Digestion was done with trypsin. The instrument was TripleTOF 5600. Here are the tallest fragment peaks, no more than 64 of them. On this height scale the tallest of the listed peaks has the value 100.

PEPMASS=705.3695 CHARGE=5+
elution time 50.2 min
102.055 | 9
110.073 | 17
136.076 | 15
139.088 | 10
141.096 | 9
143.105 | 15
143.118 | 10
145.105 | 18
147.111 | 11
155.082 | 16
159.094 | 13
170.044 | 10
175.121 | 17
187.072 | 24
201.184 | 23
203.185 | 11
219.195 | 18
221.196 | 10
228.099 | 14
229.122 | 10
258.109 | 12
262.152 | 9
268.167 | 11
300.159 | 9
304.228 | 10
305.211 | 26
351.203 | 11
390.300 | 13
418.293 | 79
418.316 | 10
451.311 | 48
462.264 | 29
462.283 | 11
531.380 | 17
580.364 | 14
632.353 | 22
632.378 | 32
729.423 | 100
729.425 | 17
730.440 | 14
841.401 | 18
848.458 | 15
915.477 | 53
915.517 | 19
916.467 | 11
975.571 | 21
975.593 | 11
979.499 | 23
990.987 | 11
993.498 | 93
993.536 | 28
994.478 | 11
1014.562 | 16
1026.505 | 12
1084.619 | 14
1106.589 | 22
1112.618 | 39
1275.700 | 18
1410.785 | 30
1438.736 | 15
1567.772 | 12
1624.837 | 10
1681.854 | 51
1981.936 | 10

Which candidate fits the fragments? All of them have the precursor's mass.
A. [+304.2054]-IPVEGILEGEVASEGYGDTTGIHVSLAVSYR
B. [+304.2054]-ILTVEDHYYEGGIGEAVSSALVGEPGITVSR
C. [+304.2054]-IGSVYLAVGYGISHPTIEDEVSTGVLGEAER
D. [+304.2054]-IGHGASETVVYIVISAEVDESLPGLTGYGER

(B)
b and y ions that find a matching peak: 2 for A, 18 for B, 2 for C and 2 for D.

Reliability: 99%
Assigned peaks: {"imm. E": 102.055, "imm. H": 110.073, "imm. Y": 136.076, "y1": 175.121, "GEA internal": 258.109, "y2": 262.152, "PGI internal": 268.167, "whole tag": 305.211, "a1": 390.300, "b1": 418.293, "y4": 462.264, "b2": 531.380, "y6": 632.378, "y7": 729.425, "y9": 915.477, "b6": 975.571, "b15^2+": 990.987, "y10": 1014.562, "b16^2+": 1026.505, "b7": 1112.618, "b8": 1275.700, "b9": 1438.736, "b10": 1567.772, "b11": 1624.837, "b12": 1681.854}